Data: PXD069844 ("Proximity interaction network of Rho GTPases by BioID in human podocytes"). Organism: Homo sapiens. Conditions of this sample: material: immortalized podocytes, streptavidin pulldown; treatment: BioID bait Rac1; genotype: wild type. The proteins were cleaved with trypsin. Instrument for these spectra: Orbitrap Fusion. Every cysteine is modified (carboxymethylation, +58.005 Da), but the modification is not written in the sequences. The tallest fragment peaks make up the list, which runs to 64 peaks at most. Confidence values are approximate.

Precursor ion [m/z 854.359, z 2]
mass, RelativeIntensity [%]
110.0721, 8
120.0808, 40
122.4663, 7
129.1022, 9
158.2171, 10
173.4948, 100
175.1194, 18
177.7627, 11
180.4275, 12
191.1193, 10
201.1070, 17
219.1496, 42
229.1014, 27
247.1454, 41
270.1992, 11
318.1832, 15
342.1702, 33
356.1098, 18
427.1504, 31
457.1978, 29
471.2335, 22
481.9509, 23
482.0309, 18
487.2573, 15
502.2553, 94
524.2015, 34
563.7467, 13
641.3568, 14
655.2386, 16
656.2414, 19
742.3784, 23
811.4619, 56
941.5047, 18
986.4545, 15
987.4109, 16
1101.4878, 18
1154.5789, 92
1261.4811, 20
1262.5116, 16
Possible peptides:
1. VFAECNDESFWFR (0.99)
Backbone bonds with an ion: 6 of 12
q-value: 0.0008
Protein's organism: Homo sapiens
Observed mass: 1706.703 Da
Residues the ladder does not order: V1-F2, C5-N6, D7-E8, S9-F12
Assigned peaks: 175.1194 [y1] | 742.3784 [y5] | 986.4545 [y7] | 1261.4811 [y9] | 247.1454 [b2] | 318.1832 [b3] | 219.1496 [a2] | 120.0808 [Imm-F]